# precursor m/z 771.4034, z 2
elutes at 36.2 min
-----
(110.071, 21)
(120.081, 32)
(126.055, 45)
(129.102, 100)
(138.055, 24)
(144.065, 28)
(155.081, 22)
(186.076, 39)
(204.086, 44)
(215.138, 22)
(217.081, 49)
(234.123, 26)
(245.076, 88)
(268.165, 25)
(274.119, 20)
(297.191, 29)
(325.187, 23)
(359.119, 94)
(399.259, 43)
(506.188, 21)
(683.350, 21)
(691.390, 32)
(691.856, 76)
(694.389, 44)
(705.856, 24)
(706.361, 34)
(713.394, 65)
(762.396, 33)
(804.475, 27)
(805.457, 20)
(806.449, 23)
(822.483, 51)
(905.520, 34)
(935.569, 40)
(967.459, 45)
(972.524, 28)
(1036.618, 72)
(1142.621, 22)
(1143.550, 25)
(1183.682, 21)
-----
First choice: DENFTLKHTGPGIL
Probability correct: 99%
PTMs: none
Elemental formula: C69H108N18O22
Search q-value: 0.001
Observed mass: 1540.792 Da
Order taken from the database: D1-E2, H8-G10, P11-I13
Assignments: 110.071 is immonium H | 120.081 is immonium F | 155.081 is GP internal | 215.138 is TL internal | 217.081 is a2 | 245.076 is b2 | 268.165 is PGI internal | 325.187 is GPGI internal | 359.119 is b3 | 399.259 is y4 | 506.188 is b4 | 694.389 is y7 | 705.856 is b13²⁺ | 706.361 is b13²⁺ isotope | 762.396 is precursor-H2O²⁺ | 804.475 is y8-H2O | 805.457 is y8-NH3 | 822.483 is y8 | 935.569 is y9 | 967.459 is b8-H2O | 1036.618 is y10 | 1143.550 is b10 | 1183.682 is y11

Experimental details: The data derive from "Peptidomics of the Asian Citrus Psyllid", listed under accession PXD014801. Species: Diaphorina citri. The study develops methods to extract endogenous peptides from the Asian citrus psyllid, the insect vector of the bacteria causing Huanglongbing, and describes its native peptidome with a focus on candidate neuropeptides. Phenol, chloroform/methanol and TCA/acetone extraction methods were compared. The spectra come from peptides that were not subjected to protease digestion. Instrument for these spectra: Orbitrap Fusion Lumos.